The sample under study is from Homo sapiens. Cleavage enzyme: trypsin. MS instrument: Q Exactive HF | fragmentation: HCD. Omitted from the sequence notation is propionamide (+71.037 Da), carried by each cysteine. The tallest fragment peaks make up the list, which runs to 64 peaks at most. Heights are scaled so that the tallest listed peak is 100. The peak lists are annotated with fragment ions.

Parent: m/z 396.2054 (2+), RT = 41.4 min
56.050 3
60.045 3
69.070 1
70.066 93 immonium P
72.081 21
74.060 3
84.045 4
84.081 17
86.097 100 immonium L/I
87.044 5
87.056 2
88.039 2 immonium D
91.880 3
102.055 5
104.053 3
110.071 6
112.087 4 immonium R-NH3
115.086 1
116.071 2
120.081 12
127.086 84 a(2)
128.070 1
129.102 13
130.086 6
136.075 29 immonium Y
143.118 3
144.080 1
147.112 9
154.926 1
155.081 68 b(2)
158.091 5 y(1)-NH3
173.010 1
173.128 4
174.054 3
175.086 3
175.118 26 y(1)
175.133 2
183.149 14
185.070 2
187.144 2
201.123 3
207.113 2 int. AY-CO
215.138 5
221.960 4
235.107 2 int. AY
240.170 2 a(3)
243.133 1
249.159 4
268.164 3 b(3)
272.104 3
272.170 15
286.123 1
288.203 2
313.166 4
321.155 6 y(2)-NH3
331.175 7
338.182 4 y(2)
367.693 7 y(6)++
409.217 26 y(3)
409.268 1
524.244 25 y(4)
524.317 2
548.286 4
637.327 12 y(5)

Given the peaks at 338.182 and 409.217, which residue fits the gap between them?
The peaks are 71.035 apart, matching alanine (A) with residue mass 71.037.

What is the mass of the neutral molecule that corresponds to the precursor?
790.396 Da; that is (m/z − 1.00728) times 2.

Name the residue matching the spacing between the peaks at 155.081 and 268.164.
The gap comes to 113.083. The residue that fits is leucine or isoleucine (L/I), residue mass 113.084.

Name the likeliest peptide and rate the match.
GPLDAYR 99%

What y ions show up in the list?
y1, y2, y3, y4, y5 and y6.

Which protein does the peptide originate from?
Peroxisomal acyl-coenzyme A oxidase 3 (ACOX3, O15254), residues 19 to 25.

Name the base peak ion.
The ion at m/z 86.097 is immonium L/I, corresponding to the immonium ion of leucine or isoleucine.